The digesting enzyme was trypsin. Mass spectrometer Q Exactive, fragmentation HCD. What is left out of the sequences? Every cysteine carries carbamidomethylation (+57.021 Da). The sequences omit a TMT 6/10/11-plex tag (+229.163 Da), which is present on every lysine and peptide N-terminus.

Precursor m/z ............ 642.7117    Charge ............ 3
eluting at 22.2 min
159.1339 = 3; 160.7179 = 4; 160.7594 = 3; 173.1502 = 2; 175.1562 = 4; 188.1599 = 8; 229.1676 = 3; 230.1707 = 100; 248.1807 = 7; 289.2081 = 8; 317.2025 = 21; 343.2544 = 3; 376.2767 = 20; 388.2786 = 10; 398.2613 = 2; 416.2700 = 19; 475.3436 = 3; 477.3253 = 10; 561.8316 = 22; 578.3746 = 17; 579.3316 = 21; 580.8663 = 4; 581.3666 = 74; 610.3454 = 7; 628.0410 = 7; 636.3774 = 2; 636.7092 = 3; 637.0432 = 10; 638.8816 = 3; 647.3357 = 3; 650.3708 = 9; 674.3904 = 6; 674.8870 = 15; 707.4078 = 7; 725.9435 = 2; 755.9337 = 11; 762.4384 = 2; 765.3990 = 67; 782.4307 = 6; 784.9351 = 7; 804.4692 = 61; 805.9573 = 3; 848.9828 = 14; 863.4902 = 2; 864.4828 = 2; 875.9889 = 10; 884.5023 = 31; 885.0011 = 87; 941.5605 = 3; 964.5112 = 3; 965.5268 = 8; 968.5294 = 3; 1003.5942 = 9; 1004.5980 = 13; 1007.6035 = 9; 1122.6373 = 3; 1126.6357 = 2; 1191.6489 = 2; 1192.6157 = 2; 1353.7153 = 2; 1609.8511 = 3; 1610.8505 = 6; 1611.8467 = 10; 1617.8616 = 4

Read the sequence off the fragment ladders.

Precursor m/z 642.7117 at 3+ works out to 1925.113 Da neutral mass.

y-ion series, C-terminus onward, starting at 19.018 (water plus a proton):
y1 376.2767: +357.2589 = K(+229.16)
y2 477.3253: +101.0486 = T
y3 578.3746: +101.0493 = T
y4 707.4078: +129.0332 = E
y5 804.4692: +97.0614 = P
Between the last y ion and the whole peptide (MH+): 1121.65 = a stretch that the mass alone does not identify

b series, N-terminal residue first, counted from a proton (1.007):
b1 317.2025: +316.1952 = S with the terminal +229.16
b2 416.2700: +99.0675 = V
b3 579.3316: +163.0616 = Y
b4 650.3708: +71.0392 = A
b5 765.3990: +115.0282 = D

The complement of y 804.4692 lies 357.26 from b 765.3990: K(+229.16)

Peptide matched to the spectrum: SVYADKPETTK, computed mass 1925.108 Da.

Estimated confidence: almost certain
Annotated peaks:
- 230.1707: tag ion
- 289.2081: a1
- 317.2025: b1
- 376.2767: y1
- 388.2786: a2
- 398.2613: b2-18
- 416.2700: b2
- 477.3253: y2
- 561.8316: b6^2+
- 578.3746: y3
- 579.3316: b3
- 581.3666: y6^2+
- 636.7092: precursor-18^3+
- 637.0432: precursor-17^3+
- 638.8816: y7^2+
- 650.3708: b4
- 674.3904: y8^2+
- 674.8870: b8^2+
- 707.4078: y4
- 755.9337: y9^2+
- 765.3990: b5
- 804.4692: y5